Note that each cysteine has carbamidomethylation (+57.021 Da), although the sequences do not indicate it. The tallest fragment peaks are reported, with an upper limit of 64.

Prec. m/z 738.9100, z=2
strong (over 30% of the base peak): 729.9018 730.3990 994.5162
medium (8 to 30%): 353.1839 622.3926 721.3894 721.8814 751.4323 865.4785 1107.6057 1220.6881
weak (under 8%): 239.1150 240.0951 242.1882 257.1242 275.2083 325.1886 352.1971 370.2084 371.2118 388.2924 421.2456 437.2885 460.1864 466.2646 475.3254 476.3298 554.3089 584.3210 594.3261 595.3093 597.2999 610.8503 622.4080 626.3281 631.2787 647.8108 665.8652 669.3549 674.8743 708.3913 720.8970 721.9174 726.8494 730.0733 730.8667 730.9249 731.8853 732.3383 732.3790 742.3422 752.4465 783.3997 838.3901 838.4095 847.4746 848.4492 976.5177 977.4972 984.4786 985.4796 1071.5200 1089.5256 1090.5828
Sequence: QQLLENEFSLKK
Match confidence: 99%
Molecular formula: C66H109N17O21; Calculated monoisotopic mass: 1475.7984 Da; Precursor error: +4.8 ppm; Explained intensity: 79%; Bond coverage: 10 of 11; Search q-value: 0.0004
Matched peaks:
parent-NH3^2	730.3990
parent-H2O^2	729.9018
y8	994.5162
y7	865.4785
y10	1220.6881
y9	1107.6057
b3-NH3	353.1839
y5	622.3926
y6	751.4323
y10^2	610.8503
y8-NH3	977.4972
b5-NH3	595.3093
b2-NH3	240.0951
b3	370.2084
y9^2	554.3089
y8-H2O	976.5177
b4-NH3	466.2646
b2	257.1242
y3	388.2924
b5-H2O	594.3261
b8-H2O+i	985.4796
y2	275.2083
b2-H2O	239.1150
y7-H2O	847.4746
y9-NH3	1090.5828
b8-H2O	984.4786
y4	475.3254
y7-NH3	848.4492
b3-H2O	352.1971
b7-NH3	838.3901
b9-H2O	1071.5200
int(LK)	242.1882
y11^2	674.8743
b9	1089.5256

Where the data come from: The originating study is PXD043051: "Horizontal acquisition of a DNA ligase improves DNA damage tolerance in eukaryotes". The sample was taken from Adineta vaga. Enzyme: trypsin. Mass spectrometer: timsTOF Pro.